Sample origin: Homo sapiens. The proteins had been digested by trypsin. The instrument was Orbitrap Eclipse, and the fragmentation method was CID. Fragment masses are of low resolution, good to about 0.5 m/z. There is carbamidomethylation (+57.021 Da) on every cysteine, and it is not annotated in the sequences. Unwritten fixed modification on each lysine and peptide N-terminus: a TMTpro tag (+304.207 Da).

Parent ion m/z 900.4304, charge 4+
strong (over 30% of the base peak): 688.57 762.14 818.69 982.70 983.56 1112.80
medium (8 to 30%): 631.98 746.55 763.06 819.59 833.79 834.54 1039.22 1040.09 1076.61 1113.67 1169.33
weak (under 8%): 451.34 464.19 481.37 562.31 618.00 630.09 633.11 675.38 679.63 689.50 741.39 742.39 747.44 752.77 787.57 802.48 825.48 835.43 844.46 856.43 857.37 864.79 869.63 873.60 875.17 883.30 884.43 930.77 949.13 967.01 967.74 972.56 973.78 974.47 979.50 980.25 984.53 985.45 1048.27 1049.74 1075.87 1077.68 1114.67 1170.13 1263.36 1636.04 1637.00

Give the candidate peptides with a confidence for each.
#1 VSALASGADWLFIPEAPPEDGWENFMCER	firm

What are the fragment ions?
464.19: y3; 856.43: y6; 985.45: y7; 869.63: y14++; 982.70: y16++; 1039.22: y17++; 1112.80: y18++; 1169.33: y19++; 562.31: b3; 675.38: b4; 746.55: b5; 1076.61: b9; 631.98: b10++; 688.57: b11++; 762.14: b12++; 1636.04: b13; 818.69: b13++; 833.79: y13++ or b6; 747.44: b5 isotope; 857.37: y6 isotope; 1077.68: b9 isotope; 1637.00: b13 isotope

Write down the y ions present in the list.
y3, y6, y7, y14, y16, y17, y18 and y19.

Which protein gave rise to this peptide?
ATP-dependent 6-phosphofructokinase, liver type (PFKL, P17858), residues 218 to 246.

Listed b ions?
b3, b4, b5, b9, b10, b11, b12 and b13.

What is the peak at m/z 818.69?
The peak at m/z 818.69 is the ion b13++, which here means the first 13 residues (VSALASGADWLFI), charge 2+.